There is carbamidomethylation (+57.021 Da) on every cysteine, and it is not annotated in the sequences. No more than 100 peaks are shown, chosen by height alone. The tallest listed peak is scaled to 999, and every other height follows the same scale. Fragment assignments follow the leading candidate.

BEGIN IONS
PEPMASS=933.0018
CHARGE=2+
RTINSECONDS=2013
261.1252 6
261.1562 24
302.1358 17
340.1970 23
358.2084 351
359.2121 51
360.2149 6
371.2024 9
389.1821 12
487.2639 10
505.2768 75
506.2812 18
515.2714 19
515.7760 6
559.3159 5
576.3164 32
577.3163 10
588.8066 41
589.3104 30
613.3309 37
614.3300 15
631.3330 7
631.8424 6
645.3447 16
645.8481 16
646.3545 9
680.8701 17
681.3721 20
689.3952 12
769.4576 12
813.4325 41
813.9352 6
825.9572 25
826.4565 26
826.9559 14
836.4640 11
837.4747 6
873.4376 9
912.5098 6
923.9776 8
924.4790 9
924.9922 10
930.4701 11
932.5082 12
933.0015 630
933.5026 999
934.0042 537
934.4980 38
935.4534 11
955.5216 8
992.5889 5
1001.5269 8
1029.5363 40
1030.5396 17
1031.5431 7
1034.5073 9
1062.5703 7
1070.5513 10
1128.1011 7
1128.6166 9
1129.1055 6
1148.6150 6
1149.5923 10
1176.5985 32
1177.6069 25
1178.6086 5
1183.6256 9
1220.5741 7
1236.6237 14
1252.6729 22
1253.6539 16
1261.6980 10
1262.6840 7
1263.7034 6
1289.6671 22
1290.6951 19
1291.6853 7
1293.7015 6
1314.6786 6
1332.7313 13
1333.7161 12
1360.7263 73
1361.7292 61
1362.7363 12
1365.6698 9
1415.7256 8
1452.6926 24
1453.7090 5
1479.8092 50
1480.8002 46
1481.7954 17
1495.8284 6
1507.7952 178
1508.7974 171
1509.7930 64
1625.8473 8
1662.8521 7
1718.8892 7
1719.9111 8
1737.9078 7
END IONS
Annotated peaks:
261.1562 y3+
358.2084 y4+
505.2768 y5+
576.3164 y6+
689.3952 y7+
836.4640 y8+
1252.6729 y12+
825.9572 y15++
371.2024 b3+
613.3309 b5+
873.4376 b7+
930.4701 b8+
1029.5363 b9+
515.2714 b9++
1176.5985 b10+
588.8066 b10++
645.3447 b11++
1360.7263 b12+
680.8701 b12++
1507.7952 b13+
1718.8892 b16+
340.1970 y4-H2O+
1148.6150 a10+
1332.7313 a12+
933.0015 parent++
261.1252 internal PY
359.2121 y4+ M+1
360.2149 y4+ M+2
506.2812 y5+ M+1
515.7760 b9++ M+1
577.3163 y6+ M+1
589.3104 b10++ M+1
614.3300 b5+ M+1
645.8481 b11++ M+1
646.3545 b11++ M+2
681.3721 b12++ M+1
826.4565 y15++ M+1
826.9559 y15++ M+2
837.4747 y8+ M+1
933.5026 parent++ M+1
934.0042 parent++ M+2
934.4980 parent++ M+3
1030.5396 b9+ M+1
1031.5431 b9+ M+2
1177.6069 b10+ M+1
1178.6086 b10+ M+2
1361.7292 b12+ M+1
1362.7363 b12+ M+2
1508.7974 b13+ M+1
1509.7930 b13+ M+2
Peptide matches:
- VDRIEPYGVFLAFPGGK 0.99
Mods: none
Chemical formula: C89H133N21O23
Precursor error: +0.4 ppm
Intensity explained: 87%
Bond coverage: 12 of 16

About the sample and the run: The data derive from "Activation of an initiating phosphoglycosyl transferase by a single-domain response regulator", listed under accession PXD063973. The sample analysed here came from Myxococcus xanthus DK 1622. Sample conditions: strain: DK1622 background; material: cells. Proteins were cut into peptides with trypsin. Fragmentation by HCD; spectra measured on Orbitrap Exploris 480.